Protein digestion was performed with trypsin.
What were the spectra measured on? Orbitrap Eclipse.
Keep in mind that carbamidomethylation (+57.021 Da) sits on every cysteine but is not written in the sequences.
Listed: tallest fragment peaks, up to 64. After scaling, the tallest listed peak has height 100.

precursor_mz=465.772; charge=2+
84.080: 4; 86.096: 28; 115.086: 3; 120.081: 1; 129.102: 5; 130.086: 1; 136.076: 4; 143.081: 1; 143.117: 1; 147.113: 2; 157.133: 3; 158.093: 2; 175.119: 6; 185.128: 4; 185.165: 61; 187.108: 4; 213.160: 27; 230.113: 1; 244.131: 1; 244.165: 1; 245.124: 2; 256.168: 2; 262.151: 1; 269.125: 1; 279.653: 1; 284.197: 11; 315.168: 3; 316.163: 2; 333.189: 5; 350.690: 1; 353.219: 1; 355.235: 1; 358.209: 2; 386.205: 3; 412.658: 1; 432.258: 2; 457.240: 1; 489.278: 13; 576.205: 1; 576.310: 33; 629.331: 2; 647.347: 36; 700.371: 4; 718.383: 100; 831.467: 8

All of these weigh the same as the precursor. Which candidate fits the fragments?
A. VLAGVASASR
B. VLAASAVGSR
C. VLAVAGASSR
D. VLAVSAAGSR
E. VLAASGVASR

Best fit: E
Ion matches (b and y): 8 for A, 10 for B, 7 for C, 7 for D and 12 for E.

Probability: 99%
Assignments: 86.096 = immonium L/I; 115.086 = internal AA-CO; 143.081 = internal AA; 157.133 = internal LA-CO; 158.093 = y1-NH3; 175.119 = y1; 185.128 = internal LA; 185.165 = a2; 213.160 = b2; 230.113 = internal AAS; 244.131 = internal SGV; 245.124 = y2-NH3; 256.168 = internal LAA; 262.151 = y2; 279.653 = y6-H2O++; 284.197 = b3; 315.168 = y7-H2O++; 316.163 = y3-NH3; 333.189 = y3; 350.690 = y8-H2O++; 355.235 = b4; 432.258 = y4; 489.278 = y5; 576.310 = y6; 629.331 = y7-H2O; 647.347 = y7; 700.371 = y8-H2O; 718.383 = y8; 831.467 = y9